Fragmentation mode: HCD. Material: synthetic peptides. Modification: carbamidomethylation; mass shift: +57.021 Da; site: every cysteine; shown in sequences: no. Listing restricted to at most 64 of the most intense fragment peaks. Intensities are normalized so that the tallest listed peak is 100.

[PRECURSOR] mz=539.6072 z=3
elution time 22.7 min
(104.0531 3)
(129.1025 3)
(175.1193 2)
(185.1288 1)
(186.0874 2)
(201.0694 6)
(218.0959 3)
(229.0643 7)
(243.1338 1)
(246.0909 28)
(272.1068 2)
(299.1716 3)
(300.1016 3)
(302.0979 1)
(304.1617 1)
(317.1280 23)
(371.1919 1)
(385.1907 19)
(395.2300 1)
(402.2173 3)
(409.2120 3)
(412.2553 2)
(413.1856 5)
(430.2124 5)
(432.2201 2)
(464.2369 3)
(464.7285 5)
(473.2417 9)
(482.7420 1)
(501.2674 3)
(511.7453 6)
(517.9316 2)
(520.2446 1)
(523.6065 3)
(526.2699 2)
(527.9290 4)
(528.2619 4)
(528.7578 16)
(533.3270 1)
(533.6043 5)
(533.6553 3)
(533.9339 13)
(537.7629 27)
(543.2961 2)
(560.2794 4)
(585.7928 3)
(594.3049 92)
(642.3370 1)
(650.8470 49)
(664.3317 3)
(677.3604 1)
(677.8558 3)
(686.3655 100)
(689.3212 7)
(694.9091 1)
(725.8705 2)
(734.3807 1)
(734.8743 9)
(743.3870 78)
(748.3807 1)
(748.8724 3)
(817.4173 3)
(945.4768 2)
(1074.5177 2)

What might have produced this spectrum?
MNALLEQKEQQER
Conf.: 99%

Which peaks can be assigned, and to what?
- imm M, 104.0531
- y1+, 175.1193
- int(AL), 185.1288
- int(NA), 186.0874
- a2+, 218.0959
- b2-NH3+, 229.0643
- int(LE), 243.1338
- b2+, 246.0909
- int(NAL), 299.1716
- b3-NH3+, 300.1016
- y2+, 304.1617
- b3+, 317.1280
- int(LEQ), 371.1919
- a4+, 402.2173
- y6++, 409.2120
- int(NALL), 412.2553
- b4-NH3+, 413.1856
- b4+, 430.2124
- y3+, 432.2201
- y7-H2O++, 464.2369
- y7-NH3++, 464.7285
- y7++, 473.2417
- b5-NH3+, 526.2699
- y8-H2O++, 528.7578
- prec-H2O+++, 533.6043
- prec-NH3+++, 533.9339
- y8++, 537.7629
- b5+, 543.2961
- y4+, 560.2794
- y9-NH3++, 585.7928
- y9++, 594.3049
- y10-NH3++, 642.3370
- y10++, 650.8470
- y11-H2O++, 677.3604
- y11-NH3++, 677.8558
- y11++, 686.3655
- y5+, 689.3212
- y12-H2O++, 734.3807
- y12-NH3++, 734.8743
- y12++, 743.3870
- y6+, 817.4173
- y7+, 945.4768
- y8+, 1074.5177

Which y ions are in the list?
y1, y2, y3, y4, y5, y6, y7, y8, y9, y10, y11 and y12.

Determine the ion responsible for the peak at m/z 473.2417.
The peak at m/z 473.2417 is the ion y7++, which here means the last 7 residues (QKEQQER), charge 2+.

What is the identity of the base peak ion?
The peak at m/z 686.3655 belongs to y11++, i.e. the last 11 residues (ALLEQKEQQER), charge 2+.